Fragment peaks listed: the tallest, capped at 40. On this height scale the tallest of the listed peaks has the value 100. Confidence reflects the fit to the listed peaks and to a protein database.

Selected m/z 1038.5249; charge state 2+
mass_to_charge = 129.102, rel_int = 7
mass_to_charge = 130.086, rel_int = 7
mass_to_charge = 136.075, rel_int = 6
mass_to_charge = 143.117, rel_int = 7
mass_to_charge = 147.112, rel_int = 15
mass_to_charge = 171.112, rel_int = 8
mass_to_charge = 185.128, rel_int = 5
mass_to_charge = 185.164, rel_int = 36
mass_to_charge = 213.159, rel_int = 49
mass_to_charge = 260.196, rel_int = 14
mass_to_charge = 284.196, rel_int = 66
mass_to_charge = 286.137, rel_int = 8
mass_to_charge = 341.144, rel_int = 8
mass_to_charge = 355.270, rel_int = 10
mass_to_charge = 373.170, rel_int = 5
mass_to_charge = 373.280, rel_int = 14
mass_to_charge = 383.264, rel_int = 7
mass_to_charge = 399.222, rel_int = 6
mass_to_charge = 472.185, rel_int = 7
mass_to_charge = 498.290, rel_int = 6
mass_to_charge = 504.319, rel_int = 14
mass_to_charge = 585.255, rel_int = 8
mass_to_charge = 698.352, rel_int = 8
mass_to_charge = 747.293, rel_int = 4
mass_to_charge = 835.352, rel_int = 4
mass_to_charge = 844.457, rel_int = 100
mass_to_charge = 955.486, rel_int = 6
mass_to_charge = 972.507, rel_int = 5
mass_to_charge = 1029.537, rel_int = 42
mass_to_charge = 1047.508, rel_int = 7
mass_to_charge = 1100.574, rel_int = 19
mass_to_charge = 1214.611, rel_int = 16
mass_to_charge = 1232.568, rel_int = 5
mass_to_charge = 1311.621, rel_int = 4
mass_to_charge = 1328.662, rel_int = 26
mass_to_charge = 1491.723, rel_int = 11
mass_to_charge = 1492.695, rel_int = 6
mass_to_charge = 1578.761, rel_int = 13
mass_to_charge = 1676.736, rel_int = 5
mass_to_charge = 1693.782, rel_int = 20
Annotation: 147.11 y1 +K, 260.20 y2 +L, 373.28 y3 +L, 504.32 y4 +M, 844.46 y7 +PNE, 972.51 y8 +Q, 1029.54 y9 +G, 1100.57 y10 +A, 1214.61 y11 +N, 1328.66 y12 +N, 1491.72 y13 +Y, 1578.76 y14 +S, 1693.78 y15 +D, 213.16 b2 +VI, 284.20 b3 +A, 383.26 b4 +V, 498.29 b5 +D, 1047.51 b10, 129.10 y1-H2O, 130.09 y1-NH3, 355.27 y3-H2O, 955.49 y8-NH3, 1311.62 b13-H2O, 185.16 a2, 143.12 internal AV-CO, 171.11 internal AV, 185.13 internal IA, 286.14 internal AVD, 341.14 internal PNE, 373.17 internal AVDS, 399.22 internal IAVD, 472.19 internal PNEM, 698.35 internal PNEMLL, 136.08 Imm-Y
Interpretation: VIAVDSYNNAGQPNEMLLK
Posterior probability: 0.99
Modified residues: none
Formula: C90H146N24O30S
Monoisotopic mass: 2075.0357 Da
Mass error: -0.2 ppm
Bonds covered: 15 of 18
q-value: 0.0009
Observed mass: 2075.035 Da

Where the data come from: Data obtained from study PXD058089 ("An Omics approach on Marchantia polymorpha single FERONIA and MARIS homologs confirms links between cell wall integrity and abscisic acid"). The sample is from Marchantia polymorpha. Sample conditions: run type: fraction series; material: thallus with rhizoids; pooled conditions: Tak-1, Tak-2, Mpfer-1, Mpmri-1; extract: strong cation exchange fractionation; fraction: SCX fraction 5. Cleaved with trypsin. Mass spectrometer Q Exactive Plus, fragmentation HCD.